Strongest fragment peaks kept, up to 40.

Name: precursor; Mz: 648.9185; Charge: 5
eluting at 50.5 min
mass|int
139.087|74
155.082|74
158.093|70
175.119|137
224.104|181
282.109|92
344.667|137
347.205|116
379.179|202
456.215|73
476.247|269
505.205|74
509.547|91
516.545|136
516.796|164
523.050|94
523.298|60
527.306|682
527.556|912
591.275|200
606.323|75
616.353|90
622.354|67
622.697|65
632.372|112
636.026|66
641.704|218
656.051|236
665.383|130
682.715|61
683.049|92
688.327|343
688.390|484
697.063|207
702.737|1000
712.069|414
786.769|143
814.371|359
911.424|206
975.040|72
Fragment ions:
175.12	y1 +R
347.21	y3 +TA
476.25	y4 +E
591.28	y5 +D
688.33	y6 +P
344.67	y6++
505.21	y9++ +PGS(+79.97)
622.70	b15+++
641.70	b16+++ +G
665.38	b17+++ +A
158.09	y1-NH3
379.18	y7-H3PO4++
814.37	y8-H3PO4
911.42	y9-H3PO4
456.22	y9-H3PO4++
Proposed sequence: (+229.16)-K(+229.16)GGALREERPGAAGGGAS(+79.97)APGS(+79.97)PDETAR, 90%
Modifications: a TMT 6/10/11-plex tag on the N-terminus, a TMT 6/10/11-plex tag on K1, phosphorylation on S18 and phosphorylation on S22
Bonds covered: 9 of 27
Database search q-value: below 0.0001
Protein: Protocadherin-8 (Pcdh8, Q7TSK3)
Location: 781-808
Taxon: Mus musculus
Order taken from the database: K1-G15, S18-A19, P20-S22, T26-A27

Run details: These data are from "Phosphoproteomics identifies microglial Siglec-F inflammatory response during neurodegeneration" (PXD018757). Species: Mus musculus. Sample conditions: method: TMT labelled, phosphopeptide enrichment, LC-MS/MS. Cleaved with trypsin. Method used for fragmentation: HCD.